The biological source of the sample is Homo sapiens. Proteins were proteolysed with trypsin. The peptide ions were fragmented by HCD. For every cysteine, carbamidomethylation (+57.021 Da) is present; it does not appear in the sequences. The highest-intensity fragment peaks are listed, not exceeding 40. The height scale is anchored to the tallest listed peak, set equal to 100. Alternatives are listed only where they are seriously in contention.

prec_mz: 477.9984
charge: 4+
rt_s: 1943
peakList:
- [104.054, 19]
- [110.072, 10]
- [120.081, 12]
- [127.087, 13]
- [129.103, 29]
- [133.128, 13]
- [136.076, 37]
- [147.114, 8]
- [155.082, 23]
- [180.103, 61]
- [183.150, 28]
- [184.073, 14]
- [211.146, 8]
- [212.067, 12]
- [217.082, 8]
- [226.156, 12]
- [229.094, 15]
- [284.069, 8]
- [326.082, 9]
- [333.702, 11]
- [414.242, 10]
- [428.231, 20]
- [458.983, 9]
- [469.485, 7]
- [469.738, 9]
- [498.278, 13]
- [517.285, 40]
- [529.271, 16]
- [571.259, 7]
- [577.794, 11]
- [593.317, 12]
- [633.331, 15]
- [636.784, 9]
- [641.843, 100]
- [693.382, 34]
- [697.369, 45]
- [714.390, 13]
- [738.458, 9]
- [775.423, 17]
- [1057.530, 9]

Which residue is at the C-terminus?
Lysine (K)

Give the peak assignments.
147.114 y1 +K | 714.390 y6 | 414.242 y7^2+ +L | 1057.530 y9 +DD | 529.271 y9^2+ | 593.317 y10^2+ +K | 641.843 y11^2+ +P | 428.231 y11^3+ | 498.278 y13^3+ +PI | 775.423 y14^2+ +G | 517.285 y14^3+ | 229.094 b2 +NN | 129.103 y1-H2O | 697.369 y6-NH3 | 633.331 y11-NH3^2+ | 212.067 b2-NH3 | 127.087 int(GP-CO) | 155.082 int(GP) | 183.150 int(PI-CO) | 211.146 int(PI) | 226.156 int(PK) | 104.054 imm. M

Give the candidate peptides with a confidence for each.
NNMGPIPKDDLNERPAK (confidence 99%)

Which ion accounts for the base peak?
The ion at m/z 641.843 is y11^2+, corresponding to the last 11 residues (PKDDLNERPAK), charge 2+.

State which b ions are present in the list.
b2.